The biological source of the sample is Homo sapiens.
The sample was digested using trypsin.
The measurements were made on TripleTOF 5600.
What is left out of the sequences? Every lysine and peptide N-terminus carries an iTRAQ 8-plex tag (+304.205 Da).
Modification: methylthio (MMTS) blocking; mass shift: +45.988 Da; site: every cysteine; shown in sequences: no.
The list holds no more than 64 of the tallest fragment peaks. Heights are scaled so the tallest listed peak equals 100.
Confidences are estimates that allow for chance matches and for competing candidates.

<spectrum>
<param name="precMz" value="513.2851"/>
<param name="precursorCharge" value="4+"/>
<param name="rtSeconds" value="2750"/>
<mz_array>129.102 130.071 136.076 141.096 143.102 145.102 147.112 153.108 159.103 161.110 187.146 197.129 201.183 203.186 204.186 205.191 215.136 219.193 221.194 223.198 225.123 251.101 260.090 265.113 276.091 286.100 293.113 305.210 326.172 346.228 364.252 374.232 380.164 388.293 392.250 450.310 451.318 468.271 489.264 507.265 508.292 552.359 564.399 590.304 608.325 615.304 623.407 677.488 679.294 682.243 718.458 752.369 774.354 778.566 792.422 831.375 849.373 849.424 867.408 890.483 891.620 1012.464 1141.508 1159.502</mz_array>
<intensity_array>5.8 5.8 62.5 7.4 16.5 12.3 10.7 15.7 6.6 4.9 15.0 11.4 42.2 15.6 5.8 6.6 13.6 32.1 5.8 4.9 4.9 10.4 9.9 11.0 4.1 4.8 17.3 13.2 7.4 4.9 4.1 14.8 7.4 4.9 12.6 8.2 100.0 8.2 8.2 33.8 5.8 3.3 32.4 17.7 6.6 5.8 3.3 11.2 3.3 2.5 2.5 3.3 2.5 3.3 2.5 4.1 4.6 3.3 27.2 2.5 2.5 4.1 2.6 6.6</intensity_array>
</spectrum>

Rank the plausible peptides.
SDTSGDYEITLLK
Chance of being right: 99%

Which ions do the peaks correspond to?
y1 = 451.318, y2 = 564.399, y3 = 677.488, y5 = 891.620, b1 = 392.250, b2 = 507.265, b3 = 608.325, b5 = 752.369, b6 = 867.408, b8 = 1159.502, b2-H2O = 489.264, b3-H2O = 590.304, b6-H2O = 849.373, b7-H2O = 1012.464, b8-H2O = 1141.508, a1 = 364.252, int SGD = 260.090, int YE = 293.113, Y immonium = 136.076

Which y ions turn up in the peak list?
y1, y2, y3 and y5.

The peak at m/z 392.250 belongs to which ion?
Ion b1 is the peak at m/z 392.250: the first residue (S), charge 1+.

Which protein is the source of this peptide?
Annexin A3 (ANXA3, P12429), residues 305 to 317.